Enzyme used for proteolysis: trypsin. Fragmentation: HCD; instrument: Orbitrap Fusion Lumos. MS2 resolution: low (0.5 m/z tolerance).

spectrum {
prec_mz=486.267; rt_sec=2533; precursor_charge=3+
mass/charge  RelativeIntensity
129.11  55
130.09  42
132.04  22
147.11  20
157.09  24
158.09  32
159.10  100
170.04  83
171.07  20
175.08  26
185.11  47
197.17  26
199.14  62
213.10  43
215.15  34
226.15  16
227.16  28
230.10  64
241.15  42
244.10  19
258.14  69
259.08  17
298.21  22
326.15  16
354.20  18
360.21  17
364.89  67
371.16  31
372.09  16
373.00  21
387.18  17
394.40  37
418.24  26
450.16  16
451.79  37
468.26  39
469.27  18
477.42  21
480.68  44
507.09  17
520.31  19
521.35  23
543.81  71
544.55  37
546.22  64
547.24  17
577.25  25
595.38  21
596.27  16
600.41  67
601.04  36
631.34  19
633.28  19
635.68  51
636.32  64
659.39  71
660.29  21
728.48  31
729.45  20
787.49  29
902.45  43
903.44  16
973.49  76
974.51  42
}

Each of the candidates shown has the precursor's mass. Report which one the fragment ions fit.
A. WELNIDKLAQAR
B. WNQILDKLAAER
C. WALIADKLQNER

Answer: C, WALIADKLQNER. Per candidate, the matched b and y ions number 4 for A, 4 for B and 16 for C.

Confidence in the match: 0.99
Peaks accounted for: 159.10: W immonium, 973.49: y8, 543.81: y9²⁺, 659.39: y5, 258.14: b2, 600.41: y10²⁺, 636.32: y11²⁺, 230.10: a2, 546.22: y4, 902.45: y7, 974.51: y8 iso1, 451.79: y7²⁺, 394.40: y6²⁺, 371.16: b3, 787.49: y6, 418.24: y3, 175.08: y1, 577.25: b10²⁺, 157.09: y1-H2O, 660.29: y5 iso1, 633.28: b11-NH3²⁺ or b11-H2O²⁺, 520.31: b9²⁺, 547.24: y4 iso1, 903.44: y7 iso1